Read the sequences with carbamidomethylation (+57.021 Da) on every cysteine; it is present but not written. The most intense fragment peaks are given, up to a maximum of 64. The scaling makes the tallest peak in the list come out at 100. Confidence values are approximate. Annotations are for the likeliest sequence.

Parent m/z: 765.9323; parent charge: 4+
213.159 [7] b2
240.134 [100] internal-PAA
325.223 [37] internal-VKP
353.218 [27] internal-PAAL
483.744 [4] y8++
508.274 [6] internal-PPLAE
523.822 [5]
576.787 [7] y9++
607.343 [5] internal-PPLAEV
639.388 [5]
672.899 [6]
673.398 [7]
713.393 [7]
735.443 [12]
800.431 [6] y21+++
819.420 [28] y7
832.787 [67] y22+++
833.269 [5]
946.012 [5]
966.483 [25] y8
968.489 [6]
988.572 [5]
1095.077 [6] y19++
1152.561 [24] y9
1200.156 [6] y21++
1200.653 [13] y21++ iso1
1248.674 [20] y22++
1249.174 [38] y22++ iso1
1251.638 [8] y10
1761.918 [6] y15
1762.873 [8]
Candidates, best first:
- IVPAALPPLAEVKPQLTAVWFGQEMAKR [good]
Chemical formula: C143H230N36O36S | Bonds covered: 9 of 27 | Species: Caulobacter vibrioides | Neutral mass: 3059.700 Da

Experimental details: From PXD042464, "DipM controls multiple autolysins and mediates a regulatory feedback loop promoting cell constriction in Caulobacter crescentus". The biological material was derived from Caulobacter vibrioides. Sample details: strain: NA1000 derivative; material: cells; extract: anti-FLAG co-immunoprecipitation after formaldehyde crosslinking. Protease used: trypsin. Fragmentation was carried out by HCD, with Q Exactive Plus as the instrument.